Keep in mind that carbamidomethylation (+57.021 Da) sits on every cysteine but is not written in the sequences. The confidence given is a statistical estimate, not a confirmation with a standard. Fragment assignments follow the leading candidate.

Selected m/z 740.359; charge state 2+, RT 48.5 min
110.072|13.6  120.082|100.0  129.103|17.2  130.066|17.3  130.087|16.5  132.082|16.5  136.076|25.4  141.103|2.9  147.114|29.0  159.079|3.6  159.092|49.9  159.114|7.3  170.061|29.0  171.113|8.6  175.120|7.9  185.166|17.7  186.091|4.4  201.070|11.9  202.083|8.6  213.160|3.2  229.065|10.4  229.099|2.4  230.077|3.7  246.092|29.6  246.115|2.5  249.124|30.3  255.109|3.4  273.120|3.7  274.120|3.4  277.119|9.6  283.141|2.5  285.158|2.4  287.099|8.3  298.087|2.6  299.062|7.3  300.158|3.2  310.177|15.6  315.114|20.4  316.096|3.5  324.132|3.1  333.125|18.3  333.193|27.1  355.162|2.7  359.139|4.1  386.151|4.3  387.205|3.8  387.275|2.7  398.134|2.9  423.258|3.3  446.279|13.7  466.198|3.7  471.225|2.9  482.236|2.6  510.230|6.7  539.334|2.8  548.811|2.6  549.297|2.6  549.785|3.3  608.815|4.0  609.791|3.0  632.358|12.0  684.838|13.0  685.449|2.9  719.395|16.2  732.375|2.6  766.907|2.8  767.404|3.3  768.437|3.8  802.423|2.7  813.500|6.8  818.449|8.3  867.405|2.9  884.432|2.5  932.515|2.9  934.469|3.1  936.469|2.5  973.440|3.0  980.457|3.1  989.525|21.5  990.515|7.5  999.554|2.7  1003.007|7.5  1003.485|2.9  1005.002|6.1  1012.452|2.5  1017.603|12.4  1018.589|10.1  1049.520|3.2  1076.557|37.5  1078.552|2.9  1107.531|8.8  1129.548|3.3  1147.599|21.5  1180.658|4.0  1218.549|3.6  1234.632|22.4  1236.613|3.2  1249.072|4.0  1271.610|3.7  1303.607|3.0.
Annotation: y1 (147.114); y2 (333.193); y3 (446.279); y4 (632.358); y5 (719.395); y8 (989.525); y9 (1076.557); y10 (1147.599); y11 (1234.632); b2 (246.092); b3 (333.125); y1-H2O (129.103); y1-NH3 (130.087); y11-H2O++ (608.815); b2-NH3 (229.065); b3-H2O (315.114); b3-NH3 (316.096); b4-H2O (386.151); int NSA-H2O (255.109); int NSA (273.120); int SWL (387.205); Imm-W (159.092)
Top candidate: MNSASGNVSWLWK, firm, 99%
Mods: none; Formula: C66H98N18O19S; Monoisotopic mass: 1478.6976 Da; Explained intensity: 40%; Backbone bonds with an ion: 9 of 12; Protein's organism: Homo sapiens; Measured neutral mass: 1478.703 Da; Order not shown by the fragments: M1-N2, G6-V8

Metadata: Material from Homo sapiens was analysed. Fragmentation was done with HCD.